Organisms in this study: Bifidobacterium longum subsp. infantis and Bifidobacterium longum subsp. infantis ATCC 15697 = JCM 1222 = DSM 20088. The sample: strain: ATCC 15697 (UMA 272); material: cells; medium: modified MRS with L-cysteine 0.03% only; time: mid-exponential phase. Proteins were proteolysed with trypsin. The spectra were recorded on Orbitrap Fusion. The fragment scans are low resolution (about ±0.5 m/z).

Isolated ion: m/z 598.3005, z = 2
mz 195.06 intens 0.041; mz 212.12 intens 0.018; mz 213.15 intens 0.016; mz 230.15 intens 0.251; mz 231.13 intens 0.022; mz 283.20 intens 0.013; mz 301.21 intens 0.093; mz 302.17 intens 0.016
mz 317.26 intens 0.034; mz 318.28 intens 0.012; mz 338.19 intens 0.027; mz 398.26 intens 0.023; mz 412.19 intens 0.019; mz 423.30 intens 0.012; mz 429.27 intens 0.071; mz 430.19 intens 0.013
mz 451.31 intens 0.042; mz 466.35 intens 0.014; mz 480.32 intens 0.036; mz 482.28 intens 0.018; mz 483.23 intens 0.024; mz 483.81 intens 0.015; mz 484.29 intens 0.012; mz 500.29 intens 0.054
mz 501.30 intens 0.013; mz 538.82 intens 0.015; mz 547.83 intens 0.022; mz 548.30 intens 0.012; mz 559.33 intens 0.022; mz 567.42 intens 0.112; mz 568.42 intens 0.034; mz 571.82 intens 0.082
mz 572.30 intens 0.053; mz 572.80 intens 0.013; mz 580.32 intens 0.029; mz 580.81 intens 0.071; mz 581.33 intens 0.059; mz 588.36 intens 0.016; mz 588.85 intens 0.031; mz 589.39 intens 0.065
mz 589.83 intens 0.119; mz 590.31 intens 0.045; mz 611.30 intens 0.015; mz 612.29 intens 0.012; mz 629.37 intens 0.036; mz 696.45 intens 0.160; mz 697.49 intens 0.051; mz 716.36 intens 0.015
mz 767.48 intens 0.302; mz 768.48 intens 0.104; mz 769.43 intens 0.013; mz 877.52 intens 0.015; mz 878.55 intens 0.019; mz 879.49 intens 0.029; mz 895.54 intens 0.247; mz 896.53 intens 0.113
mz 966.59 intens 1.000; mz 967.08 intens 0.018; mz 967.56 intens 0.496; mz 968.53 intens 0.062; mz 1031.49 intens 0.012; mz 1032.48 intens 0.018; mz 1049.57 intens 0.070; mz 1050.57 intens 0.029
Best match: TQAQAESYGIK
ID confidence: confident, 99%
Alternatives: none
Error: -1.4 ppm
Backbone bonds with an ion: 9 of 10
Protein: Ribose-5-phosphate isomerase A (rpiA, B7GN96)
Order not fixed by the main ion series: G9-I10
Peaks accounted for:
- 230.15: b2
- 301.21: b3
- 317.26: y3
- 429.27: b4
- 430.19: b4 M+1
- 480.32: y4
- 483.23: b5-NH3
- 500.29: b5
- 501.30: b5 M+1
- 547.83: y10 2+
- 567.42: y5
- 568.42: y5 M+1
- 589.39: prec-H2O 2+
- 629.37: b6
- 696.45: y6
- 697.49: y6 M+1
- 767.48: y7
- 768.48: y7 M+1
- 879.49: b8
- 895.54: y8
- 896.53: y8 M+1
- 966.59: y9
- 1049.57: b10
- 1050.57: b10 M+1